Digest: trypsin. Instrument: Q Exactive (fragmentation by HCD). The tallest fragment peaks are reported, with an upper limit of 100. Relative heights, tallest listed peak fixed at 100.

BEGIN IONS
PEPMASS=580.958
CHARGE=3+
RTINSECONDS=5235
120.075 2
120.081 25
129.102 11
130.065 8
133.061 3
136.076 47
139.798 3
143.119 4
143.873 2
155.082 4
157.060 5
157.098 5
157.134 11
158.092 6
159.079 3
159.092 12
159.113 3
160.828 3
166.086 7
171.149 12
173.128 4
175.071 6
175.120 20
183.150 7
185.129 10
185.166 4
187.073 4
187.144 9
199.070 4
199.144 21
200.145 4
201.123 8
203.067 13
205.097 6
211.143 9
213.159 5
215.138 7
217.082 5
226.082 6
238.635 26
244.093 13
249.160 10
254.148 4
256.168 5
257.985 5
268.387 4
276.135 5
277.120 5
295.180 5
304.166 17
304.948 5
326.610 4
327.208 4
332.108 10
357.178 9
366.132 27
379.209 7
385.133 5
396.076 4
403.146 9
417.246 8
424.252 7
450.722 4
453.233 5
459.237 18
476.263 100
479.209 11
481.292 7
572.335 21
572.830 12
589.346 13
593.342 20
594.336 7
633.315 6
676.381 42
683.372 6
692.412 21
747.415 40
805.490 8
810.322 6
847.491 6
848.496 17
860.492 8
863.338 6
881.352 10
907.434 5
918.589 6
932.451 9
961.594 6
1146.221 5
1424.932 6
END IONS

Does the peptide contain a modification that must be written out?
No, nothing to report.

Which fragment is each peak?
175.12 (y1), 379.21 (y3), 476.26 (y4), 238.64 (y4^2+), 589.35 (y5), 295.18 (y5^2+), 676.38 (y6), 747.42 (y7), 860.49 (y8), 203.07 (b2), 366.13 (b3), 479.21 (b4), 810.32 (b7), 881.35 (b8), 158.09 (y1-NH3), 459.24 (y4-NH3), 863.34 (b8-H2O), 175.07 (a2), 155.08 (internal PG), 157.13 (internal AL-CO), 159.08 (internal AS), 173.13 (internal IS-CO), 183.15 (internal LP-CO), 185.13 (internal AL), 187.07 (internal DA), 199.07 (internal SE-H2O), 201.12 (internal IS), 205.10 (internal GF), 211.14 (internal LP), 217.08 (internal SE), 256.17 (internal ALA), 332.11 (internal SED), 403.15 (internal SEDA), 120.08 (immonium F), 136.08 (immonium Y)

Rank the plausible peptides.
#1 SDYISEDALASLPGFR [99%]

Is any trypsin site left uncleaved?
Count: 0.

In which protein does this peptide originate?
Glycerophosphocholine cholinephosphodiesterase ENPP6 (Enpp6, Q8BGN3), residues 36 to 51.